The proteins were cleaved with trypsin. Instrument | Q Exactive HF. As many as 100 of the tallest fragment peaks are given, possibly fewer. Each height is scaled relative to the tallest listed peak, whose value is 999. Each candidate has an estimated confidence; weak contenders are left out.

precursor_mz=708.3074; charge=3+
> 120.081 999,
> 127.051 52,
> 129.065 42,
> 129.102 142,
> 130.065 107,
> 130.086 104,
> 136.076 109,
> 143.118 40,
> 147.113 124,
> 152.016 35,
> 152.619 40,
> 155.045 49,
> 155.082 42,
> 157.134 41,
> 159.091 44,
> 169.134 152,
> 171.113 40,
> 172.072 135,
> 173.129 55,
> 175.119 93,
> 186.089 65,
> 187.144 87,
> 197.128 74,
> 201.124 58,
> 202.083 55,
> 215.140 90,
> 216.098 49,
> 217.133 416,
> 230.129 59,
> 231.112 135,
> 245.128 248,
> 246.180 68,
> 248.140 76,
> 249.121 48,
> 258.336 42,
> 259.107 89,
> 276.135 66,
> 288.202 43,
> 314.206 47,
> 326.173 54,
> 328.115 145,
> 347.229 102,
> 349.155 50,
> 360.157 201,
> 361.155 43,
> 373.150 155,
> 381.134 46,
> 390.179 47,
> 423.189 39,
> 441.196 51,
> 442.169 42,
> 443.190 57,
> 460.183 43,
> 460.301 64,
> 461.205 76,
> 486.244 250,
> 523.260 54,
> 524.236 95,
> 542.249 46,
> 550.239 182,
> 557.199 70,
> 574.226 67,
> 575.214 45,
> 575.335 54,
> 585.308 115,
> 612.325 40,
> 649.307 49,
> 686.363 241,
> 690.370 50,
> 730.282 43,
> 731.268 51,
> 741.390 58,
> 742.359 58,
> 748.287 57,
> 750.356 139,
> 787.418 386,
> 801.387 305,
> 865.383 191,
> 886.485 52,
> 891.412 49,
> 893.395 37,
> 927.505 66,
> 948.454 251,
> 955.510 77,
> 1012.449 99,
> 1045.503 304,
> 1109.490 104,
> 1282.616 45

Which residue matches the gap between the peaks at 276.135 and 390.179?
A difference of 114.044 is observed; it matches asparagine (N), residue mass 114.043.

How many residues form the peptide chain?
It has 18 residues.

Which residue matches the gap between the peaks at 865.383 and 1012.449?
The observed gap, 147.066, agrees with the residue mass of phenylalanine (F), 147.068.

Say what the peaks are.
175.119: y1 +R
550.239: y4 +NNM[Oxidation]
649.307: y5 +V
750.356: y6 +T
865.383: y7 +D
1012.449: y8 +F
276.135: b2 +QF
390.179: b3 +N
486.244: y4-CH4SO
585.308: y5-CH4SO
801.387: y7-CH4SO
948.454: y8-CH4SO
1045.503: y9-CH4SO
259.107: b2-NH3
373.150: b3-NH3
460.183: b4-NH3
574.226: b5-H2O
575.214: b5-NH3
748.287: b7-H2O
248.140: a2
360.157: internal PFD
423.189: internal SSFT
461.205: internal TPFD
120.081: imm F

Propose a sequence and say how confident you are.
QFNSDSSFTPFDTVNNM[Oxidation]R
Chance of being right: 0.99

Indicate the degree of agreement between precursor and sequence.
The mass error is -2.7 ppm, as the calculated m/z is 708.3093.

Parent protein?
chitinase (AFUA_3G07160, A4D9F7, Aspergillus fumigatus), residues 53 to 70.